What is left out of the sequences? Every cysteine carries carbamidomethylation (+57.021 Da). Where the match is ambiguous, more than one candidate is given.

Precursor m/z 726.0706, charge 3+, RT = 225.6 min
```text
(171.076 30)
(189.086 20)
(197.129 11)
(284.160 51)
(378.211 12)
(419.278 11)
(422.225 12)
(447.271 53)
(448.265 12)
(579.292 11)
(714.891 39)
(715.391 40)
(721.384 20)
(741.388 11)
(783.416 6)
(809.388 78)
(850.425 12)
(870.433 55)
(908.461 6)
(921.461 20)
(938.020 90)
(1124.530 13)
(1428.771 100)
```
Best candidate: STLPVIHPPVTLAEWLSSTK - probable, 90%
Formula: C101H162N24O29
Theoretical neutral mass: 2175.1940 Da
Bond coverage: 8 of 19
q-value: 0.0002
Source protein: Ribosomal RNA small subunit methyltransferase E (rsmE, Q88D43)
Location: 144-163
Protein's organism: Pseudomonas putida
Order taken from the database: S1-T2, P4-I6, P8-L12, W15-L16, S17-K20
Peak assignments: 171.076 [b2-H2O]; 189.086 [b2]; 197.129 [internal PV]; 284.160 [b3-H2O]; 422.225 [y4]; 447.271 [internal PVIH]; 714.891 [y13^2]; 715.391 [y13^2 iso1]; 721.384 [y6]; 783.416 [y14^2]; 850.425 [y7]; 921.461 [y8]; 938.020 [y17^2]; 1428.771 [y13]

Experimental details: Organism: Pseudomonas putida KT2440. Sample details: strain: PaW85 (KT2440 isogenic); material: whole cells; genotype: truA deletion; medium: M9 glucose + casamino acids; time: mid-log phase. The sample was digested using trypsin. The peptides were measured on LTQ Orbitrap XL.